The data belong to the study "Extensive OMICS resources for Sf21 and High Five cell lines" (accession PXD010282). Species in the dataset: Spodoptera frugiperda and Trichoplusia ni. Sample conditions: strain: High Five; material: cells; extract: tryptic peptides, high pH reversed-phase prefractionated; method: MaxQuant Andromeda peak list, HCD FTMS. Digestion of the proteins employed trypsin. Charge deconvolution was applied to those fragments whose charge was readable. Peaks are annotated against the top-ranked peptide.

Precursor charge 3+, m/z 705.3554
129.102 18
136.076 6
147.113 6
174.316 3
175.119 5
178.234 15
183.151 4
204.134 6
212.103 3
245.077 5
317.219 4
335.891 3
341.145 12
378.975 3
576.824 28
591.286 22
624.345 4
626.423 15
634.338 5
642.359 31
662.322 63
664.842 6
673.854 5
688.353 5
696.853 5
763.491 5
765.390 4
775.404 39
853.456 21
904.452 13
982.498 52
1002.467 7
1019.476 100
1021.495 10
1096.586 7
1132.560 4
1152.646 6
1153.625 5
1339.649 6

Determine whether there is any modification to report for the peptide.
Yes, it has deamidation on N10.

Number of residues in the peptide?
Residues: 18.

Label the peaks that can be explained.
y1+ = 175.119 | y5+ = 591.286 | y6+ = 662.322 | y7+ = 775.404 | y8+ = 904.452 | y9+ = 1019.476 | y10+ = 1132.560 | b5+ = 642.359 | b7+ = 853.456 | b8+ = 982.498 | b11+ = 1339.649 | b5-H2O+ = 624.345 | PN internal = 212.103 | N[+0.9840]E internal = 245.077 | PNE internal = 341.145

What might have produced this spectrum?
KVWLDPNEIN[+0.9840]EIANTNSR
ID confidence: 99%

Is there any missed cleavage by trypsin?
1 in total, after K1.